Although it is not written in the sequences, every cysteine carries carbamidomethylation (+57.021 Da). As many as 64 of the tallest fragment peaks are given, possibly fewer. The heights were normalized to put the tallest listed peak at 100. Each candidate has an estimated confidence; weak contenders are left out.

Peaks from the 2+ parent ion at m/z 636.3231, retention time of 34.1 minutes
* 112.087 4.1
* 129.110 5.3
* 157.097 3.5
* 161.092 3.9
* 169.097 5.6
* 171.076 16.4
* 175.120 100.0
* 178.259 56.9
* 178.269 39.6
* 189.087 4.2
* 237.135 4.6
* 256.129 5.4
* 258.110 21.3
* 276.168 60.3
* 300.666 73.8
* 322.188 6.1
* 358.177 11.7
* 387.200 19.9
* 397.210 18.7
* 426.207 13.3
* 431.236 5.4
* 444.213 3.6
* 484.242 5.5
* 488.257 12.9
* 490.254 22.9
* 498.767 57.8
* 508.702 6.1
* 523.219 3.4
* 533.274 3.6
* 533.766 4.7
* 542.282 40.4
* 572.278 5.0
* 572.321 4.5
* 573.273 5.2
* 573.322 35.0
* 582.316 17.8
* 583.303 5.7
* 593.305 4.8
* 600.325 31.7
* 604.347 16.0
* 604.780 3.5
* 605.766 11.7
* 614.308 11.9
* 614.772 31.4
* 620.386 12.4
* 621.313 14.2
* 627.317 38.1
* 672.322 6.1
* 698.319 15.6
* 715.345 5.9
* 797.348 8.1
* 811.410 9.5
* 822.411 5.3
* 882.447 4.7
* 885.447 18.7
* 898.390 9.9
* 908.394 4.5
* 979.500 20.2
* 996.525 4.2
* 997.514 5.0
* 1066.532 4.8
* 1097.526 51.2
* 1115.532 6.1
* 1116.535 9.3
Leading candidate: STSPAIDGRPDR 99%
Modifications: none
Molecular formula: C51H86N18O20
Calculated mass: 1270.6266 Da
Precursor mass error: +4.0 ppm
Matched intensity: 54%
Backbone bonds with an ion: 7 of 11
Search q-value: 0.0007
Organism: Rhizobium etli
Observed mass: 1270.632 Da
Order not shown by the fragments: S1-T2, P4-A5, G8-R9, P10-D11
Matched peaks:
ion	m/z
Imm-R-NH3	112.09
a2	161.09
int. PA	169.10
b2-H2O	171.08
y1	175.12
b2	189.09
int. SPA	256.13
b3-H2O	258.11
y6²⁺	358.18
y3	387.20
int. PAID	397.21
b5	444.21
y9-NH3²⁺	490.25
y9²⁺	498.77
y10-H2O²⁺	533.27
y10-NH3²⁺	533.77
y10²⁺	542.28
y5-H2O	582.32
y5-NH3	583.30
y5	600.33
parent-H2O²⁺	627.32
b7	672.32
y6-NH3	698.32
y6	715.35
y7-NH3	811.41
y8-NH3	882.45
b9	885.45
y9-NH3	979.50
y9	996.53
y10-NH3	1066.53
b11	1097.53

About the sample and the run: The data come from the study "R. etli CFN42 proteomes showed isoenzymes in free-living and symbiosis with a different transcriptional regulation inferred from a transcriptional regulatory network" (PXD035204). Sample species: Rhizobium etli CFN 42. The sample: strain: CFN42; material: bacteroids from root nodules; setting: symbiosis with Phaseolus vulgaris; time: 18 days post-inoculation. Proteins were subjected to digestion with trypsin. Recorded with HCD fragmentation (instrument: LTQ).